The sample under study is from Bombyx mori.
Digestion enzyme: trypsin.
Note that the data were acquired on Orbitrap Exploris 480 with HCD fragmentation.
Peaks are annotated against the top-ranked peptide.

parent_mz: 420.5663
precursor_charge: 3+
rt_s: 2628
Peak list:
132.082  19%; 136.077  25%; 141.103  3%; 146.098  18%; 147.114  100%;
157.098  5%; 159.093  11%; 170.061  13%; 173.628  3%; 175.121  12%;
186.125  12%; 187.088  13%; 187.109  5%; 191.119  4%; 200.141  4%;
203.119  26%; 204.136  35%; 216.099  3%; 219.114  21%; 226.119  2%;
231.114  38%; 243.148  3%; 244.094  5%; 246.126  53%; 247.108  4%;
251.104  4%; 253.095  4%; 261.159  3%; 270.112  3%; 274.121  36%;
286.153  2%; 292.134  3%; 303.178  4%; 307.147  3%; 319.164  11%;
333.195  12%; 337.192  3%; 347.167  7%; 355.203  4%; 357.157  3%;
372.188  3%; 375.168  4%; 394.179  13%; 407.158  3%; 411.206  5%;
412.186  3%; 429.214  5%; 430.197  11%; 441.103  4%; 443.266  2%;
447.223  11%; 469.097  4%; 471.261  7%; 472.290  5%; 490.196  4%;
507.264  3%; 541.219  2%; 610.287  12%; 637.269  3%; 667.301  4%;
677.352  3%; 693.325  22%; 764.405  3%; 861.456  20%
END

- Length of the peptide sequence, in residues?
  13 residues long.

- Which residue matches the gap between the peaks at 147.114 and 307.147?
  The gap equals 160.033 and corresponds to cysteine (C) with carbamidomethylation, which has a residue mass of 160.031.

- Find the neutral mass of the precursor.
  Result 1258.677 Da; calc: (m/z − 1.00728) × 3.

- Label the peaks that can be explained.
  147.11 -> y1, 157.10 -> b2, 186.13 -> a3, 191.12 -> b5-H2O++, 243.15 -> int. GGK, 307.15 -> y2, 355.20 -> int. PGSL, 394.18 -> y3, 507.26 -> y4, 764.41 -> y7, 861.46 -> y8

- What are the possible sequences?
  1. GVGGKPGSLISC[+57.0215]K (secure)

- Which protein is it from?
  DnaJ-1 (C7AQY9), residues 146 to 158.

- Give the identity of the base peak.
  It is y1 at m/z 147.114: the last residue (K), charge 1+.

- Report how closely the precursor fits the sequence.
  The expected m/z is 420.5641, making the error +5.3 ppm.